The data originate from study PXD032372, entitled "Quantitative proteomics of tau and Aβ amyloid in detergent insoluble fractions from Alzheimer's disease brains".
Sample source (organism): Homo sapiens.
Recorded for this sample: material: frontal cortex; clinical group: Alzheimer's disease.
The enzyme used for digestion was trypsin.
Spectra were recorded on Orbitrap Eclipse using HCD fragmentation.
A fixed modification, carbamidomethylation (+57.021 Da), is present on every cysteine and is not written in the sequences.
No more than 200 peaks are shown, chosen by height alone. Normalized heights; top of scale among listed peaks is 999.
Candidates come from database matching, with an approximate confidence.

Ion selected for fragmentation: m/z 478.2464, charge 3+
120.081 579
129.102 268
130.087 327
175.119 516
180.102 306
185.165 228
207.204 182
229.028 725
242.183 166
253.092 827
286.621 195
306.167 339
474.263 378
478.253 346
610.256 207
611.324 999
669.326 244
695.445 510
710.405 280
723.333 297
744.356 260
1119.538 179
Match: DHAGASALVHALDR
Probability correct: 90%
Theoretical neutral mass: 1431.7219 Da | Precursor mass error: -3.1 ppm | Share of listed intensity explained: 46% | Cleavages seen: 6 of 13 | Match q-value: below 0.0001 | Protein match: Ankyrin repeat domain-containing protein 34A (ANKRD34A, Q69YU3) | Location: 108-121 | Organism: Homo sapiens | Precursor neutral mass: 1431.717 Da | Residues whose order the peaks leave open: D1-H2, A3-A7, A11-D13
Fragment assignments: 175.119 y1 | 474.263 y4 | 611.324 y5 | 306.167 y5²⁺ | 710.405 y6 | 253.092 b2 | 610.256 b7 | 723.333 b8